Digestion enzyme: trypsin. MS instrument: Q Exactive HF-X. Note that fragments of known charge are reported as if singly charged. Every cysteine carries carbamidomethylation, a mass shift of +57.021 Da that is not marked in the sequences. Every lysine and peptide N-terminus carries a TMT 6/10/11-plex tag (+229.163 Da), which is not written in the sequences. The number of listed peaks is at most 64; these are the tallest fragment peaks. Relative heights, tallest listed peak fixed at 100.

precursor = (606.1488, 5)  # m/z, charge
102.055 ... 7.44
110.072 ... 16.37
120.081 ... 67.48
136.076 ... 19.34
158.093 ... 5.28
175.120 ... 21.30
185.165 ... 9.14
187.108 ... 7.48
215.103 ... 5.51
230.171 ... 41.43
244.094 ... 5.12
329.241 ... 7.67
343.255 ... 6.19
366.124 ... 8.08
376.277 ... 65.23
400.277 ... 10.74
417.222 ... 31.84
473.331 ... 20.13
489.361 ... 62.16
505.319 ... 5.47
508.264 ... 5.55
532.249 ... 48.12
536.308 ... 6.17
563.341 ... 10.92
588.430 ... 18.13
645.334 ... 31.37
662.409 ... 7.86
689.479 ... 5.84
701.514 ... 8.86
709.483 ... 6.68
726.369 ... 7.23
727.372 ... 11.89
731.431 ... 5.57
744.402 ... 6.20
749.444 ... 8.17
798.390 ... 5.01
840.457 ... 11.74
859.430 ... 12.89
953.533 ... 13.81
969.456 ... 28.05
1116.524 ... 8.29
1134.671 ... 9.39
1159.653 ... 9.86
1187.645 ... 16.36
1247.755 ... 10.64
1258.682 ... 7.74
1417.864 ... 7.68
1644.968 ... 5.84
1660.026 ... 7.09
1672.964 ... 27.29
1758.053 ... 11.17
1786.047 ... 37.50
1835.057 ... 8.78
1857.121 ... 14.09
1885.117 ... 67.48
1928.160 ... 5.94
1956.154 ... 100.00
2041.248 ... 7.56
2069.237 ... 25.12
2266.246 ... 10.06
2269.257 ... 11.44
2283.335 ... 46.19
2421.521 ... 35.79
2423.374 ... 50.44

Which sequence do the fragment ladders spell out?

Precursor (5+) at m/z 606.1488: neutral mass 3025.708 Da.

y series, read from the C-terminus, starting from water plus a proton (19.018):
y1 175.120: +156.102 = R
y3 417.222: +242.102 = a gap that may be N + Q (this step gives no order)
y4 532.249: +115.027 = D
y5 645.334: +113.085 = L/I
y6 744.402: +99.068 = V
y7 859.430: +115.028 = D
Difference between MH+ and the last y ion: 2167.28 = an unresolved gap

b fragments, read from the N-terminus, starting with one proton (1.007):
b1 329.241: +328.234 = V with the terminal +229.16
b2 400.277: +71.036 = A
b3 563.341: +163.064 = Y
b4 662.409: +99.068 = V
b5 749.444: +87.035 = S
b7 953.533: +204.089 = a gap that may be F + G (this step gives no order)
b9 1187.645: +234.112 = a gap that may be A + Y, or F + S, or H + P (this step gives no order)
b10 1258.682: +71.037 = A
b12 1672.964: +414.282 = a gap that may be G + K(+229.16) (this step gives no order)
b13 1786.047: +113.083 = L/I
b14 1885.117: +99.070 = V
b15 1956.154: +71.037 = A
b16 2069.237: +113.083 = L/I
b18 2283.335: +214.098 = a gap that may be D + V (this step gives no order)

Across the two ladders, b 2069.237 to the complement of y 859.430: 99.06 = V

That gives VAYVS{204.089}{234.112}A{414.282}LVALVDVLD{242.102}R; these steps do not settle the rest. Any L could be I.

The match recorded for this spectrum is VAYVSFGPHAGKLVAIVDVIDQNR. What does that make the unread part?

- FG: calculated 204.090, observed 204.089
- PH: calculated 234.112, observed 234.112
- GK[TMT6plex]: calculated 414.279, observed 414.282
- QN: calculated 242.102, observed 242.102
Peptide mass: 3025.712 Da (calculated).

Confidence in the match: 99%
Annotated peaks:
- 110.072: Imm-H
- 120.081: Imm-F
- 136.076: Imm-Y
- 158.093: y1-NH3
- 175.120: y1
- 187.108: int(VS)
- 215.103: int(VD)
- 230.171: intact tag
- 244.094: int(DQ)
- 329.241: b1
- 400.277: b2
- 417.222: y3
- 532.249: y4
- 563.341: b3
- 645.334: y5
- 662.409: b4
- 727.372: y6-NH3
- 731.431: b5-H2O
- 744.402: y6
- 749.444: b5
- 859.430: y7
- 953.533: b7
- 1159.653: a9
- 1187.645: b9
- 1258.682: b10
- 1644.968: a12
- 1672.964: b12
- 1758.053: a13
- 1786.047: b13
- 1857.121: a14
- 1885.117: b14
- 1928.160: a15
- 1956.154: b15
- 2041.248: a16
- 2069.237: b16
- 2283.335: b18